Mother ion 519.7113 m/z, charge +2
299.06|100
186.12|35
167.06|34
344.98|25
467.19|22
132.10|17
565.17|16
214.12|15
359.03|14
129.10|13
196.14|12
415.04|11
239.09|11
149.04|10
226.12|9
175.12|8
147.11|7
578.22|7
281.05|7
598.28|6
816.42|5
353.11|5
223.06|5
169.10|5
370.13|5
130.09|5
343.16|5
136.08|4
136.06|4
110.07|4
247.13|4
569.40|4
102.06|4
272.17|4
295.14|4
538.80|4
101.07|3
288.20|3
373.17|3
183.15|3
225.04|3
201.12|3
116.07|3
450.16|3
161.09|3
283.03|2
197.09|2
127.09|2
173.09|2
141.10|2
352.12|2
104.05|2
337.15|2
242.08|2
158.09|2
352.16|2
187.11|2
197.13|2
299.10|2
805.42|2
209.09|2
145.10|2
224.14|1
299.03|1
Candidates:
  NVEPQS[Phospho]GDL (prob. 99%)
Modifications: phosphorylation on S6
Molecular formula: C39H64N11O20P
Matched intensity: 18%
Backbone bonds with an ion: 4 of 8
Protein: Sorting nexin-29 (SNX29, Q8TEQ0)
Observed mass: 1037.408 Da
Residues the ladder does not order: N1-V2, P4-G7
Peak assignments:
- 101.07: imm. Q
- 102.06: imm. E
- 132.10: y1
- 186.12: a2
- 197.09: b2-NH3
- 214.12: b2
- 247.13: y2
- 343.16: b3
- 373.17: y4-H3PO4
- 598.28: y6-H3PO4

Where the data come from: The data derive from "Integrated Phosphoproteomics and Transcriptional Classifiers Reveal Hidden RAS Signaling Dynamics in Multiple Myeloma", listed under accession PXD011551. Organism of origin: Homo sapiens. Sample details: health: multiple myeloma; strain: AMO-1; extract: phosphopeptide enrichment (Fe3+-IMAC). The sample was digested using trypsin. Data were collected with HCD fragmentation on Q Exactive Plus.